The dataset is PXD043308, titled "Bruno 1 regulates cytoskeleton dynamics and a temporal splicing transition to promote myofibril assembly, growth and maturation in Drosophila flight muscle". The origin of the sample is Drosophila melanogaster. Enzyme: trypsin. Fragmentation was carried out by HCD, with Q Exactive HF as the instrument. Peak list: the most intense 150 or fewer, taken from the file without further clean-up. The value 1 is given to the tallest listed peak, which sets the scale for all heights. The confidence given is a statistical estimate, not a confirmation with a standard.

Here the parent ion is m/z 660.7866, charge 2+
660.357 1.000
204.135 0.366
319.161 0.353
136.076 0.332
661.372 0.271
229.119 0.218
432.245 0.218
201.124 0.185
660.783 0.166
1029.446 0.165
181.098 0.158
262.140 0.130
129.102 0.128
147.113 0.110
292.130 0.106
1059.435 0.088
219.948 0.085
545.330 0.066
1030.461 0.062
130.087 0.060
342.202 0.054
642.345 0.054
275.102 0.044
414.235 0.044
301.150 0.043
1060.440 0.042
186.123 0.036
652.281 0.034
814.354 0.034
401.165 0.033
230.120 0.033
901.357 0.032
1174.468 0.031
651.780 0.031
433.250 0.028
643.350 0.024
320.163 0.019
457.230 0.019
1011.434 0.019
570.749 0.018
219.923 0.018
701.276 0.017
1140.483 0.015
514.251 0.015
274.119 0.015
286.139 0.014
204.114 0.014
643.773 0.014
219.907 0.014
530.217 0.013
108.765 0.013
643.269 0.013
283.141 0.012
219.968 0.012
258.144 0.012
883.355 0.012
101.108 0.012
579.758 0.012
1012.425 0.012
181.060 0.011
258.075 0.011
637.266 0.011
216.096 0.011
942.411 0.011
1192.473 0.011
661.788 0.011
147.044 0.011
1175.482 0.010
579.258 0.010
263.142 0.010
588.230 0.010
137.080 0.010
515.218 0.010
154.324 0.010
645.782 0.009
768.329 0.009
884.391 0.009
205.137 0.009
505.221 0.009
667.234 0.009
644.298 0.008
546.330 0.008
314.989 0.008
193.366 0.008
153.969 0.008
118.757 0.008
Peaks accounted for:
147.113  y1
262.140  y2
701.276  y7
814.354  y8
942.411  y9
1029.446  y10
579.258  y11^2+
292.130  b2
1059.435  b10
1174.468  b11
129.102  y1-H2O
130.087  y1-NH3
1011.434  y10-H2O
1012.425  y10-NH3
1140.483  y11-NH3
570.749  y11-NH3^2+
274.119  b2-H2O
275.102  b2-NH3
651.780  prec-H2O^2+
652.281  prec-NH3^2+
216.096  int. SAG
101.108  imm K
136.076  imm Y
137.080  imm Y isotope
263.142  y2 isotope
579.758  y11^2+ isotope
1060.440  b10 isotope
Shortlist:
1. YQSQLSSAGDDK plus a sodium ion in place of a proton (+21.982 Da), site not determined, fairly confident
Protein: ATP synthase F(1) complex subunit delta, mitochondrial (ATPsyndelta, Q9W2X6)
Position in protein: 126-137